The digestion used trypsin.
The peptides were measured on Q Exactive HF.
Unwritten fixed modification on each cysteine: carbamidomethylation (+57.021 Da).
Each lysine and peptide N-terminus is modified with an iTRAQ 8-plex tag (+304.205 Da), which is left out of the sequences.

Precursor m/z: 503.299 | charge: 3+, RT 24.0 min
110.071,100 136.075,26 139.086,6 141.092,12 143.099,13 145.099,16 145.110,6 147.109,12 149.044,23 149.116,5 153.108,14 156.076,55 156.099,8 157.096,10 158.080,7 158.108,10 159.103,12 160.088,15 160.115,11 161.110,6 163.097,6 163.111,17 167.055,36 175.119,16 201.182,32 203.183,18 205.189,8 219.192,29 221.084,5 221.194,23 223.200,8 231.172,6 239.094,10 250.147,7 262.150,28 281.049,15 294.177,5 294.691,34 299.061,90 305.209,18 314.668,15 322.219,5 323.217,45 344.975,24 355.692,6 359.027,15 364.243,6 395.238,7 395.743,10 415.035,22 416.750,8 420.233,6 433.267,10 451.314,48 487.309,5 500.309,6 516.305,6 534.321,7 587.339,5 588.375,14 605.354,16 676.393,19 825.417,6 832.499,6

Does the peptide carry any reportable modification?
None.

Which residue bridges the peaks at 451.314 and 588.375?
With a residue mass of 137.059, histidine (H) matches the gap of 137.061.

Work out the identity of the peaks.
451.314 (y1); 588.375 (y2); 294.691 (y2(2+)); 832.499 (y4); 416.750 (y4(2+)); 433.267 (b1); 534.321 (b2); 605.354 (b3); 676.393 (b4); 516.305 (b2-18); 587.339 (b3-18); 110.071 (imm H); 305.209 (cleaved tag)

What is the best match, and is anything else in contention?
QTAAPFHK (almost certain, 99%)

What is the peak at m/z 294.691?
m/z: 294.691 | Ion: y2(2+) | Description: the last 2 residues (HK), charge 2+

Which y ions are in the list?
y1, y2 and y4.

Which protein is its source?
Nucleoporin p58/p45 (C7M84_010999, A0A3R7NYW5), residues 248 to 255.

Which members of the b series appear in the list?
b1, b2, b3 and b4.